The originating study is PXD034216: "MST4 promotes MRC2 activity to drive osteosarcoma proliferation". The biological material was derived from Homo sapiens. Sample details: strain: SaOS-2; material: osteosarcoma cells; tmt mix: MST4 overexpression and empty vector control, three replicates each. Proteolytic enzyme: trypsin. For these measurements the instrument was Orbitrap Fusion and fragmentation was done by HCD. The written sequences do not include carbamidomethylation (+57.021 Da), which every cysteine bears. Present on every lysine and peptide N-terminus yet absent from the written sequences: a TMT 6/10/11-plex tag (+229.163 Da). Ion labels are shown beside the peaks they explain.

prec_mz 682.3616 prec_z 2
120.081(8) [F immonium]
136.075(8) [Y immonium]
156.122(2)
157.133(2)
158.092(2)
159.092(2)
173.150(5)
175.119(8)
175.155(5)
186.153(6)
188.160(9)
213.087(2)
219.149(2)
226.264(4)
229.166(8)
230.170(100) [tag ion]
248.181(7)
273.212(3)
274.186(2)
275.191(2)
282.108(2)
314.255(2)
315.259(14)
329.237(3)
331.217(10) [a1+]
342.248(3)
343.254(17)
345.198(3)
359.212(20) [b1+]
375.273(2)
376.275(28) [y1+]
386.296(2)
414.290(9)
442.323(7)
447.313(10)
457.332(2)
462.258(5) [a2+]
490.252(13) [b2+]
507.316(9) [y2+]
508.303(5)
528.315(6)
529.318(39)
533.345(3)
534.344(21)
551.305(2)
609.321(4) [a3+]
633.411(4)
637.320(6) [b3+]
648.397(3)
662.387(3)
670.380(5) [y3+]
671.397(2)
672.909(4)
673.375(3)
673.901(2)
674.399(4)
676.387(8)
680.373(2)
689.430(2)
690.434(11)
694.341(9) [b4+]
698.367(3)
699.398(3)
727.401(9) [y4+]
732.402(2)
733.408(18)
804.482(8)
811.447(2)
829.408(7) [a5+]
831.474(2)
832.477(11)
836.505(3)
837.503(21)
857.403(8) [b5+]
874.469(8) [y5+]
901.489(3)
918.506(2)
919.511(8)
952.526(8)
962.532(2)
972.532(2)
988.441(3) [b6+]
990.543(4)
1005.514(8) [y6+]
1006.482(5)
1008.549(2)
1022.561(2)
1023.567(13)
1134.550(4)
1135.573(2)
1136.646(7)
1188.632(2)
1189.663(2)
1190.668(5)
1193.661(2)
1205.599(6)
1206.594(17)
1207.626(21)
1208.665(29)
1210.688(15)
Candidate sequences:
1) EMFGYMK 99%
PTMs: only the fixed ones
Theoretical neutral mass: 1362.7082 Da
Error: +0.4 ppm
Matched intensity: 35%
Cleavages seen: 6 of 6
Neutral mass: 1362.709 Da
Order not fixed by the main ion series: none